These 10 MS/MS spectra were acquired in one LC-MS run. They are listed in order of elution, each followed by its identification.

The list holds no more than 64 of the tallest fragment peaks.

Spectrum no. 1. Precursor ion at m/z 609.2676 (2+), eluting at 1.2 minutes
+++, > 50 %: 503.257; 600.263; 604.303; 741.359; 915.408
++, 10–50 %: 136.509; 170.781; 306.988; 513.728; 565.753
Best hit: SSQC[+71.0371]HTGSSPR - highly likely, 90%
What each peak is: 503.257: y5, 513.728: y9-NH3^2+, 565.753: y10^2+, 600.263: parent-H2O^2+, 604.303: y6, 741.359: y7, 915.408: y8

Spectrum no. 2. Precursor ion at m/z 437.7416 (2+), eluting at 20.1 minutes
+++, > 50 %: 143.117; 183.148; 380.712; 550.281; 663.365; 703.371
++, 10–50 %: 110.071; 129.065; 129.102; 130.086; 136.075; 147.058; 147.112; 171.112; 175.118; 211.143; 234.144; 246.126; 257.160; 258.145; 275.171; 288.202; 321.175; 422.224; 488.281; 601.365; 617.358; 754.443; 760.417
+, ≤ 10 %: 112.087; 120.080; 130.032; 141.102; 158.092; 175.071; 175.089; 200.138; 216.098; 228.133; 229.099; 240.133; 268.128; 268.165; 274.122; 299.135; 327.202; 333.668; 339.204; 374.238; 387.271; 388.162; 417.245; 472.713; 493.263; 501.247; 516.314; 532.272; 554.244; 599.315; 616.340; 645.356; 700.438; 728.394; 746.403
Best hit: C[+71.0371]VNLVQK - highly likely, 90%
What each peak is: 129.102: y1-H2O, 130.086: y1-NH3, 147.058: a1, 147.112: y1, 246.126: a2, 257.160: y2-H2O, 258.145: y2-NH3, 274.122: b2, 275.171: y2, 374.238: y3, 388.162: b3, 501.247: b4, 601.365: y5, 700.438: y6

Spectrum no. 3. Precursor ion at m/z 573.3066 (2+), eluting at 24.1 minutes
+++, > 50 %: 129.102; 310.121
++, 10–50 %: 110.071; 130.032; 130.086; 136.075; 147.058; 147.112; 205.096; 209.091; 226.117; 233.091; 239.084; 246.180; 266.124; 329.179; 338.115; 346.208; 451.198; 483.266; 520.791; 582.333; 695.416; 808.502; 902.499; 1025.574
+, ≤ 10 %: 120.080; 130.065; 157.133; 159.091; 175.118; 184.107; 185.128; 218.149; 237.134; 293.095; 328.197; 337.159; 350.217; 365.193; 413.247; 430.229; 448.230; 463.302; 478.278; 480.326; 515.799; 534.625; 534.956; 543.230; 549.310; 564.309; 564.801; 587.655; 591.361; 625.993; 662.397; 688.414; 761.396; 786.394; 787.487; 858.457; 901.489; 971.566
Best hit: C[+71.0371]YLLVHQAK - highly likely, 90%
What each peak is: 110.071: immonium H, 129.102: y1-H2O, 130.086: y1-NH3, 136.075: immonium Y, 147.058: a1, 147.112: y1, 218.149: y2, 237.134: internal VH, 266.124: internal HQ, 310.121: a2, 328.197: y3-H2O, 329.179: y3-NH3, 337.159: internal HQA, 338.115: b2, 346.208: y3, 350.217: internal LVH, 365.193: internal VHQ, 451.198: b3, 463.302: internal LLVH, 478.278: internal LVHQ, 483.266: y4, 582.333: y5, 695.416: y6, 808.502: y7, 971.566: y8

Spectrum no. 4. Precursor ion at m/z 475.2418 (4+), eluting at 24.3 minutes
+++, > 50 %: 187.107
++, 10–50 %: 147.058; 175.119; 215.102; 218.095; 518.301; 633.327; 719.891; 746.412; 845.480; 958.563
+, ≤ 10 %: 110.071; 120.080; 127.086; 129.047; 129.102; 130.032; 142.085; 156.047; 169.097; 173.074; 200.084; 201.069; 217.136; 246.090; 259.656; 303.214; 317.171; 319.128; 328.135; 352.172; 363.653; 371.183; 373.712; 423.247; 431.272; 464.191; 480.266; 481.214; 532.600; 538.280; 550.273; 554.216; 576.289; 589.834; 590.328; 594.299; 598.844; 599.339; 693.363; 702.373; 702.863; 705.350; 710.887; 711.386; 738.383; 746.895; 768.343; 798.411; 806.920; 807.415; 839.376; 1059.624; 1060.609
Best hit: DVAC[+71.0371]GANHTLVLDSQKR - highly likely, 90%
What each peak is: 110.071: immonium H, 175.119: y1, 187.107: a2, 215.102: b2, 218.095: internal AC[+71.0371]-CO, 246.090: internal AC[+71.0371], 259.656: y4^2+, 303.214: y2, 317.171: y5^2+, 373.712: y6^2+, 423.247: y7^2+, 431.272: y3, 480.266: y13^3+, 518.301: y4, 538.280: y14^3+, 589.834: y10-H2O^2+, 590.328: y10-NH3^2+, 598.844: y10^2+, 633.327: y5, 710.887: y13-H2O^2+, 711.386: y13-NH3^2+, 719.891: y13^2+, 746.412: y6, 798.411: y14-NH3^2+, 806.920: y14^2+, 807.415: y14^2+ isotope, 845.480: y7, 958.563: y8, 1059.624: y9

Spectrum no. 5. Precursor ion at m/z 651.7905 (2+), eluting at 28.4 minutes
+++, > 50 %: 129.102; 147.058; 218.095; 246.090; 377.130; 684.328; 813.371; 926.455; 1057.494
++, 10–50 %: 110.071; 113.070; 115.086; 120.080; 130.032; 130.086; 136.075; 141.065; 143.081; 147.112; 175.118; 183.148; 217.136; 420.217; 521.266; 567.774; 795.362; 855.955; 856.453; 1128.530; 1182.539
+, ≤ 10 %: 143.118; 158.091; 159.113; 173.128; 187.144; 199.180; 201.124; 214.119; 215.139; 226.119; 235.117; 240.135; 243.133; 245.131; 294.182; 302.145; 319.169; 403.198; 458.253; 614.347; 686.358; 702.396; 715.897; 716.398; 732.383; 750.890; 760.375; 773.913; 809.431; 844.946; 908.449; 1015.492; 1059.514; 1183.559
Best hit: C[+71.0371]AMLEYTTGSR - highly likely, 90%
What each peak is: 136.075: immonium Y, 147.058: a1, 158.091: y1-NH3, 175.118: y1, 215.139: internal LE-CO, 217.136: internal ML-CO, 218.095: a2, 243.133: internal LE, 245.131: internal ML, 246.090: b2, 302.145: y3-NH3, 319.169: y3, 377.130: b3, 420.217: y4, 521.266: y5, 684.328: y6, 795.362: y7-H2O, 813.371: y7, 908.449: y8-H2O, 926.455: y8, 1057.494: y9, 1128.530: y10

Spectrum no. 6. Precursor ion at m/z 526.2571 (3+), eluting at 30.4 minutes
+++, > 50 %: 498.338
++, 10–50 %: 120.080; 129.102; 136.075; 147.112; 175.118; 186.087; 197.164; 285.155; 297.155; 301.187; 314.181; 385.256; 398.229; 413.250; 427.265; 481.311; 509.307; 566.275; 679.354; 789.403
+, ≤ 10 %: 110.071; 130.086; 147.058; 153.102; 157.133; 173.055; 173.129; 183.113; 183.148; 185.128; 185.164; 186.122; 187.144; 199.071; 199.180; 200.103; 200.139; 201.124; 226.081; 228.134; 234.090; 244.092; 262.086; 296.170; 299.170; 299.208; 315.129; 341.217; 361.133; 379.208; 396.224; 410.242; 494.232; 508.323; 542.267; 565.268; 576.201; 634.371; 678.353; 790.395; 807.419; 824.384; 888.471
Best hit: SC[+71.0371]ENAIVC[+71.0371]WKPGK - highly likely, 90%
What each peak is: 129.102: y1-H2O, 130.086: y1-NH3, 147.112: y1, 186.122: y2-H2O, 234.090: a2, 262.086: b2, 301.187: y3, 576.201: b5, 789.403: y6, 888.471: y7

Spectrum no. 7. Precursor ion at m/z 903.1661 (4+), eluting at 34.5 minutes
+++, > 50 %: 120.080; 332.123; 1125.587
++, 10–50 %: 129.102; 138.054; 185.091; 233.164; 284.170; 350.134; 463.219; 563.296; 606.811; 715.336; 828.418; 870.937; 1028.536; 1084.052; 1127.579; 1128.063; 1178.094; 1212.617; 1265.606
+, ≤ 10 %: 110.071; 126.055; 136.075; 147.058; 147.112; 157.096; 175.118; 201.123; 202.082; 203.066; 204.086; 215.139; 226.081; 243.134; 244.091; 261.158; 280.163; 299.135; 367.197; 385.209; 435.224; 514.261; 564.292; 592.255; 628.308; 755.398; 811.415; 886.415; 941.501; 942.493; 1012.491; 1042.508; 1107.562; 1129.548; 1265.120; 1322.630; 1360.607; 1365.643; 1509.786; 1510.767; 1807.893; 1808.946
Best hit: DSFIENSSSNC[+71.0371]TSGSSKPNSPSISPSILSNTEHK - highly likely, 90%
What each peak is: 110.071: immonium H, 120.080: immonium F, 129.102: y1-H2O, 147.112: y1, 157.096: internal SP-CO, 185.091: internal SP, 201.123: internal SI, 202.082: internal NS, 203.066: b2, 215.139: internal IE-CO, 226.081: internal EN-H2O, 233.164: internal FI-CO, 243.134: internal IE, 244.091: internal EN, 261.158: internal FI, 284.170: y2, 299.135: internal PNS, 332.123: b3-H2O, 350.134: b3, 385.209: internal SPSI, 435.224: a4, 463.219: b4, 514.261: y4, 563.296: y10^2+, 592.255: b5, 606.811: y11^2+, 628.308: y5, 715.336: y6, 755.398: y14^2+, 828.418: y7, 941.501: y8, 1028.536: y9, 1084.052: y21^2+, 1125.587: y10, 1127.579: y22^2+, 1178.094: y23^2+, 1212.617: y11, 1265.120: y24^2+, 1365.643: y26^2+, 1509.786: y14, 1807.893: y17

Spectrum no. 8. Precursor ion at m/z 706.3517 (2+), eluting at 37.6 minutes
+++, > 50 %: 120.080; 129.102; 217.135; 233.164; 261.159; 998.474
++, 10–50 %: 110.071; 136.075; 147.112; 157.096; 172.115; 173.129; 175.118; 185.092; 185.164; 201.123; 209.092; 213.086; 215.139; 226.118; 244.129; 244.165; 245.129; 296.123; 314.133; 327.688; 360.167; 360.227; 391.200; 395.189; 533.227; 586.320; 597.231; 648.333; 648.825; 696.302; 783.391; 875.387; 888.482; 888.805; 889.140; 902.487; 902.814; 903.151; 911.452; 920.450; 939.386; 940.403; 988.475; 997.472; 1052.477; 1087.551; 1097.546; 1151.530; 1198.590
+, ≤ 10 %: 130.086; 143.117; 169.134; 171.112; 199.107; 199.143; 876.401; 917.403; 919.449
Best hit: LFVINEVC[+71.0371]EM[+15.9949]K - highly likely, 90%
What each peak is: 120.080: immonium F, 129.102: y1-H2O, 130.086: y1-NH3, 147.112: y1, 233.164: a2, 261.159: b2, 360.227: b3, 597.231: y4, 696.302: y5, 875.387: y7-CH4SO, 939.386: y7, 988.475: y8-CH4SO, 1052.477: y8, 1151.530: y9

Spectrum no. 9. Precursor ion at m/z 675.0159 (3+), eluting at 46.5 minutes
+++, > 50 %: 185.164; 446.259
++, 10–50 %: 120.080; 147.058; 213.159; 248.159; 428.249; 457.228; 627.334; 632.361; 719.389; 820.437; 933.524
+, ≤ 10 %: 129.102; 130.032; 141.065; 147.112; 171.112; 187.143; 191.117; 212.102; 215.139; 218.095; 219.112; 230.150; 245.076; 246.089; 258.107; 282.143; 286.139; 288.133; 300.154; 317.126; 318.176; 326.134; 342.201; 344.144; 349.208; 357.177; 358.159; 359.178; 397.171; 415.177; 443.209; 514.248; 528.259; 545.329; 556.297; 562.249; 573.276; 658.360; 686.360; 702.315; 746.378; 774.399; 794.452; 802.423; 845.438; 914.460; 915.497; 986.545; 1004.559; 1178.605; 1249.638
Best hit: VIEDVAFAC[+71.0371]ALTSSVPTTK - highly likely, 90%
What each peak is: 120.080: immonium F, 129.102: y1-H2O, 147.112: y1, 171.112: internal VA, 185.164: a2, 187.143: internal LT-CO, 191.117: internal AF-CO, 213.159: b2, 215.139: internal LT, 218.095: internal AC[+71.0371]-CO, 219.112: internal AF, 230.150: y2-H2O, 245.076: internal ED, 246.089: internal AC[+71.0371], 248.159: y2, 282.143: internal PTT-H2O, 286.139: internal DVA, 300.154: internal PTT, 317.126: internal AC[+71.0371]A, 326.134: internal EDV-H2O, 342.201: b3, 344.144: internal EDV, 349.208: y3, 358.159: internal IED, 428.249: y4-H2O, 446.259: y4, 457.228: b4, 545.329: y5, 556.297: b5, 627.334: b6, 632.361: y6, 719.389: y7, 774.399: b7, 802.423: y8-H2O, 820.437: y8, 845.438: b8, 933.524: y9, 986.545: y10-H2O, 1004.559: y10, 1178.605: y11, 1249.638: y12

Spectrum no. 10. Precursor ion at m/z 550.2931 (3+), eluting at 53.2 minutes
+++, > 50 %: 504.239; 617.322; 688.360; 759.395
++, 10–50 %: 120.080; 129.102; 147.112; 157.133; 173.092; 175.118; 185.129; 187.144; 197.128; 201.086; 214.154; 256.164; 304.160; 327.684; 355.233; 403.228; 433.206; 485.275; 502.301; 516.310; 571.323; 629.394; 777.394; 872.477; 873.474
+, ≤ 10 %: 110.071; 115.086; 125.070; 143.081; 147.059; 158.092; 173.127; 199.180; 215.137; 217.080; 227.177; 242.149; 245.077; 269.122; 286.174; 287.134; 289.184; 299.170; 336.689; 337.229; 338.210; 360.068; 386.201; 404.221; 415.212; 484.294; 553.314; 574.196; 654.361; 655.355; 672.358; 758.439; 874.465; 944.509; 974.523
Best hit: QLIFC[+71.0371]TLAALAEER - highly likely, 90%
What each peak is: 115.086: internal AA-CO, 120.080: immonium F, 143.081: internal AA, 157.133: internal LA-CO, 158.092: y1-NH3, 173.092: internal AE-CO, 175.118: y1, 185.129: internal LA, 187.144: internal TL-CO, 197.128: internal TL-H2O, 199.180: internal LI-CO, 201.086: internal AE, 214.154: a2, 215.137: internal TL, 227.177: internal LI, 242.149: b2, 256.164: internal LAA, 286.174: internal TLA, 287.134: y2-NH3, 304.160: y2, 338.210: b3-NH3, 355.233: b3, 433.206: y3, 484.294: b4-H2O, 485.275: b4-NH3, 502.301: b4, 504.239: y4, 617.322: y5, 688.360: y6, 759.395: y7, 777.394: b6, 872.477: y8, 873.474: y8 isotope

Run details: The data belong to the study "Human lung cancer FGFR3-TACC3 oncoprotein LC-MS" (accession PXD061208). Taxonomy: Homo sapiens. Sample details: strain: A549; material: cell lysate immunoprecipitate; genotype: FGFR3 overexpression; extract: anti-FLAG immunoprecipitation. Digestion: trypsin. Acquisition: HCD on Orbitrap Exploris 480.